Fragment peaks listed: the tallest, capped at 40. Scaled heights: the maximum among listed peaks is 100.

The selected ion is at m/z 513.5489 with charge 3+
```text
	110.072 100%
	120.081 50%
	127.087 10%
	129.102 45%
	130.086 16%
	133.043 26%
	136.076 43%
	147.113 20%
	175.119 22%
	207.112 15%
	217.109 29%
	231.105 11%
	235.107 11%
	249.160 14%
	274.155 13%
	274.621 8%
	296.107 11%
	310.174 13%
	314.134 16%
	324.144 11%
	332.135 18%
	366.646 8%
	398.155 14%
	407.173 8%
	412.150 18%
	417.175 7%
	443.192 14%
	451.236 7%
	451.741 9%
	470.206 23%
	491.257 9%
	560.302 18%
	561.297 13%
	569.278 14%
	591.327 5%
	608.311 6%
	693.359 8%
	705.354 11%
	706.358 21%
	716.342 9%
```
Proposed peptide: HWHSDC(cam)FVC(cam)YK
ID confidence: 99%
Modifications: carbamidomethylation on C6 and carbamidomethylation on C9 | Chemical formula: C69H91N19O18S2 | Precursor mass error: +1.2 ppm | Explained intensity: 62% | Cleavages seen: 9 of 10 | Protein match: Uncharacterized protein (DPMN_053199, A0A9D4HQ08) | Observed mass: 1537.625 Da | Residues whose order the peaks leave open: H1-W2
Peaks accounted for:
y1 +K	147.113
y2 +Y	310.174
y3 +C(cam)	470.206
y4 +V	569.278
y5 +F	716.342
b2 +HW	324.144
b3^2 +H	231.105
b4^2 +S	274.621
b5^2 +D	332.135
b6^2 +C(cam)	412.150
y1-18	129.102
y1-17	130.086
b3-18	443.192
C(cam)FV internal	407.173
imm H	110.072
imm F	120.081
imm C(cam)	133.043
imm Y	136.076

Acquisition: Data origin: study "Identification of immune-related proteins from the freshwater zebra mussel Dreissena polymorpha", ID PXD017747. The specimen is from Dreissena polymorpha. Protein digestion was performed with trypsin. Instrument = Q Exactive HF.